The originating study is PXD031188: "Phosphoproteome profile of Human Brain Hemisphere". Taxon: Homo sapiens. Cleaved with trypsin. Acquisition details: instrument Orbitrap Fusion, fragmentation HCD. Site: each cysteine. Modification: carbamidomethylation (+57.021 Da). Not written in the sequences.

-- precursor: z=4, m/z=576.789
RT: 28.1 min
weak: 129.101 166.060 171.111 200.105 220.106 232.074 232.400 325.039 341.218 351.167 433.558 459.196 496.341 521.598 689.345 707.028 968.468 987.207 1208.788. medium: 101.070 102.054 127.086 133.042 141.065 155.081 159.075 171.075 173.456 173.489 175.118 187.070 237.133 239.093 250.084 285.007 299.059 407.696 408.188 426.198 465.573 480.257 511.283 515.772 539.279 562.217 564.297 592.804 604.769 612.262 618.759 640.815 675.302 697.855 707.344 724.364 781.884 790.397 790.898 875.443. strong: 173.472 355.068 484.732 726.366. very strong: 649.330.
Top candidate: GEP[+15.9949]GP[+15.9949]VGVQGPP[+15.9949]GPAGEEGKRGAR
Conf.: unlikely, 35%
Precursor neutral mass: 2303.127 Da
Assigned peaks:
175.118  y1
480.257  y9 2+
515.772  y10 2+
564.297  y11 2+
592.804  y12 2+
649.330  y13 2+
697.855  y14 2+
465.573  y14 3+
726.366  y15 2+
790.397  y16 2+
187.070  b2
640.815  y13-NH3 2+
689.345  y14-NH3 2+
781.884  y16-NH3 2+
159.075  a2
127.086  int GP-CO
155.081  int GP
171.075  int P[+15.9949]G
539.279  int P[+15.9949]GP[+15.9949]VGV
101.070  imm(Q)
102.054  imm(E)
790.898  y16 2+ isotope